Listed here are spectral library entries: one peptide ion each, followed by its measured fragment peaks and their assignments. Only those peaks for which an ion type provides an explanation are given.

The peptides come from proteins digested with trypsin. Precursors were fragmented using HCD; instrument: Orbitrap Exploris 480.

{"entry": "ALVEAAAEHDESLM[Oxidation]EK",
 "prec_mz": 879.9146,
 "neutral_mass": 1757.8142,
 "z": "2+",
 "masses": [129.1022,147.1128,157.1334,185.1283,258.1455,284.1972,423.1863,484.2791,555.3131,673.7975,734.3336,738.3197,787.8533,847.9175,848.4205,867.3753,940.4364,1004.4338,1069.4800,1133.4775,1140.5183,1204.5166,1275.5513,1282.5931,1346.5955,1475.6381],
 "heights": [29.0,35.3,28.9,56.2,20.1,28.1,14.2,18.5,16.6,19.4,35.4,21.9,28.1,84.9,100.0,16.2,14.0,32.3,16.9,23.1,21.5,36.7,31.1,13.4,20.4,20.1],
 "assignment": ["y1-H2O","y1","a2","b2","y2-H2O","b3","y3","b5","b6","y12^2+","y6-H2O","y13^2+","y14^2+","prec-CH4SO^2+","prec-CH4SO^2+ iso1","y7","y8-CH4SO","y8","y9-CH4SO","y9","y10-CH4SO","y10","y11","y12-CH4SO","y12","y13"]}
Conf.: 99%

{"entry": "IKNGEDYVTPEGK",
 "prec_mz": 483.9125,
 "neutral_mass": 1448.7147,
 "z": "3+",
 "masses": [102.0549,129.1022,130.0864,136.0756,147.1127,204.1342,215.6181,266.1420,284.1237,315.1653,333.1772,430.2297,513.2682,531.2772,630.3463,657.3199,668.8248,803.3602,820.3839,919.4577],
 "heights": [13.5,100.0,21.3,78.8,40.0,29.6,17.0,10.6,9.7,7.0,8.3,78.9,13.5,83.5,26.7,30.5,8.4,7.7,37.4,7.9],
 "assignment": ["imm(E)","y1-H2O","y1-NH3","imm(Y)","y1","y2","y4^2+","y5^2+","int(PEG)","y3-H2O","y3","y4","y5-H2O","y5","y6","b6","y12^2+","b7-NH3","b7","b8"]}
Conf.: 99%

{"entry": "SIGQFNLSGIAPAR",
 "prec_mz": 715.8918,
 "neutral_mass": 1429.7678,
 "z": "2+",
 "masses": [101.0709,120.0808,158.0920,173.1284,175.1190,201.1233,343.2086,384.2235,414.2462,584.3537,671.3851,784.4719,898.5101,1045.5812,1230.6584],
 "heights": [19.0,41.5,20.3,88.6,41.0,55.3,39.6,12.8,39.1,48.3,100.0,49.8,71.2,79.3,52.1],
 "assignment": ["imm(Q)","imm(F)","y1-NH3","a2","y1","b2","y3","y8-NH3^2+","y4","y6","y7","y8","y9","y10","y12"]}
Conf.: 99%

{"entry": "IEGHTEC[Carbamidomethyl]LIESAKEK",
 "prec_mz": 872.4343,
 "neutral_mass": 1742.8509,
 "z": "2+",
 "masses": [110.0712,129.1021,167.0925,195.0876,215.1385,243.1336,258.1445,276.1552,296.1343,404.2511,409.2190,437.2135,475.2894,538.2621,562.3198,667.3038,691.3624,713.8514,722.8589,742.3645,751.3690,790.3735,799.3793,804.4468,806.8846,815.8884,827.3272,863.4233,917.5245,940.4181,1053.5016,1077.5585,1182.5461,1206.6046,1269.5776,1307.6500,1322.6028,1340.6108,1468.7097,1501.7324],
 "heights": [14.6,40.1,6.6,9.4,6.8,5.1,9.3,15.4,5.4,12.7,21.6,23.8,8.8,14.5,21.2,10.6,19.9,8.0,20.4,18.2,67.0,10.0,28.3,11.8,13.8,28.4,7.7,100.0,5.5,16.3,17.1,18.4,15.0,26.6,6.5,45.9,12.7,11.8,5.9,7.8],
 "assignment": ["imm(H)","y1-H2O","int(GH-CO)","int(GH)","a2","b2","y2-H2O","y2","int(GHT)","y3","a4","b4","y4","b5","y5","b6","y6","y12-H2O^2+","y12^2+","y13-H2O^2+","y13^2+","b14-H2O^2+","b14^2+","y7","y14-H2O^2+","y14^2+","b7","prec-H2O^2+","y8","b8","b9","y9","b10","y10","b11","y11","b12-H2O","b12","b13","y13"]}
Conf.: 99%

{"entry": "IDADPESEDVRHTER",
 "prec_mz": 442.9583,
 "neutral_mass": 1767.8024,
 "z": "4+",
 "masses": [102.0549,110.0716,159.0765,175.1188,187.0713,199.1081,201.1232,227.1020,229.1181,302.0981,376.8506,377.1888,399.2218,405.2079,415.1820,452.2160,456.7368,512.2358,521.2565,555.7698,556.2635,558.2037,564.7730,620.2873,629.2950,668.8154,669.3153,677.8203,735.3352],
 "heights": [40.0,4.6,34.8,13.3,32.3,5.6,14.2,10.2,17.2,8.9,5.7,7.8,67.2,7.4,13.8,47.7,15.2,11.0,16.1,4.9,5.8,9.5,100.0,17.8,25.7,6.3,10.2,86.5,14.1],
 "assignment": ["imm(E)","imm(H)","int(DA-CO)","y1","int(DA)","int(PE-CO)","a2","int(PE)","b2","int(DAD)","y9^3+","y9^3+ iso1","y6^2+","y3","b4","y11^3+","y7^2+","b5","y8^2+","y9-H2O^2+","y9-NH3^2+","int(PESED)","y9^2+","y10-H2O^2+","y10^2+","y11-H2O^2+","y11-H2O^2+ iso1","y11^2+","y12^2+"]}
Conf.: 99%